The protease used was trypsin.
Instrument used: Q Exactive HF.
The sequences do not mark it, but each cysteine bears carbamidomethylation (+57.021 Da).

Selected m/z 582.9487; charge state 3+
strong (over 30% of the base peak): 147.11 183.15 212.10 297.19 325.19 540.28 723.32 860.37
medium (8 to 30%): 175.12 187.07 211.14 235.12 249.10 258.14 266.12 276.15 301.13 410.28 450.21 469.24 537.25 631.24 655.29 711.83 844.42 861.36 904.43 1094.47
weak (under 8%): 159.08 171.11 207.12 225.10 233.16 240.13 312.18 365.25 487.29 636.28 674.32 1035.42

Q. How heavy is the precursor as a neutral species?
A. 1745.824 Da, obtained as 3 × (m/z − 1.00728).

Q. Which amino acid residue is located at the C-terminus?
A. K (lysine).

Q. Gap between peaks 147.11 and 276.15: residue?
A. Between the peaks lies a gap of 129.04, matching glutamate (E), for which the residue mass is 129.04.

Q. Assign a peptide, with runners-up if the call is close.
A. GGPILGASPHHSSSGEEK
Estimated confidence: 0.99
Close rivals: none found

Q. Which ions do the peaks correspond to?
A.
y1 +K: 147.11
y2 +E: 276.15
y6: 636.28
y7 +S: 723.32
y8 +H: 860.37
y10 +PH: 1094.47
y13 2+ +GAS: 655.29
y14 2+ +L: 711.83
b3 +GGP: 212.10
b4 +I: 325.19
y2-H2O: 258.14
y5-H2O 2+: 266.12
a4: 297.19
internal AS: 159.08
internal LG: 171.11
internal PI-CO: 183.15
internal GE: 187.07
internal PH-CO: 207.12
internal PI: 211.14
internal HS: 225.10
internal PH: 235.12

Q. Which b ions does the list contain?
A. b3 and b4.

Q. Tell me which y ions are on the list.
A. y1, y2, y6, y7, y8, y10, y13 and y14.

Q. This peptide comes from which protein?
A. Rab11 family-interacting protein 5 (RAB11FIP5, Q9BXF6), residues 487 to 504.